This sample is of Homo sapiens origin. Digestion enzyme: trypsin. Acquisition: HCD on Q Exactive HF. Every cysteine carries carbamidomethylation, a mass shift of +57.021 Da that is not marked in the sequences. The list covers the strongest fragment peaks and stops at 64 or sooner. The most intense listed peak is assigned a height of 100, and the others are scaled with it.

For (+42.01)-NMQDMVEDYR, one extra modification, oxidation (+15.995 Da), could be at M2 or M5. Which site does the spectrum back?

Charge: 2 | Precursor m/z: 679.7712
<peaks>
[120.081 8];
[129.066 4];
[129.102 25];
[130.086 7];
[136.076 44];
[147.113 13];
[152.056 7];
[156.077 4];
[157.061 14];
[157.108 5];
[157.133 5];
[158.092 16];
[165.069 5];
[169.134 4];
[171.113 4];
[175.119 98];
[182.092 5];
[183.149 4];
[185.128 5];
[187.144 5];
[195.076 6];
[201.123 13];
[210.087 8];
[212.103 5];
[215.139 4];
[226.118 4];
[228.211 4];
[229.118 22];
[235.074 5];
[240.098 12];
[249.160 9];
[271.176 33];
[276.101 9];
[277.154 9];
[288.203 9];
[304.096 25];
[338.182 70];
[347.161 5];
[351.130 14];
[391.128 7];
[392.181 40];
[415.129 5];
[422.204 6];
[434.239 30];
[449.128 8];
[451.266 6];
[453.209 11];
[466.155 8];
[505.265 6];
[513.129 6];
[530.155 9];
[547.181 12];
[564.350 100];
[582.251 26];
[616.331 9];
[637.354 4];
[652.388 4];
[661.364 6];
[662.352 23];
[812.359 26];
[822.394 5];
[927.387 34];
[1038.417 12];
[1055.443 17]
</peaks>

It sits on M2: (+42.01)-NM(+15.99)QDMVEDYR. The evidence from b2 at 304.096, y6 at 812.359 and y7 at 927.387 fits M2 and not M5.

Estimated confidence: 85%
Labelled peaks:
ion	m/z
y1 +R	175.119
y2 +Y	338.182
y3 +D	453.209
y4 +E	582.251
y6 +MV	812.359
y7 +D	927.387
y8 +Q	1055.443
b1 +(+42.01)-N	157.061
b2 +M(+15.99)	304.096
b4 +QD	547.181
y1-H2O	157.108
y1-NH3	158.092
y8-NH3	1038.417
b2-CH4SO	240.098
b3-NH3	415.129
b4-NH3	530.155
a1	129.066
a2	276.101
internal VE-CO	201.123
internal VE	229.118
internal M(+15.99)QD	391.128
imm. Y	136.076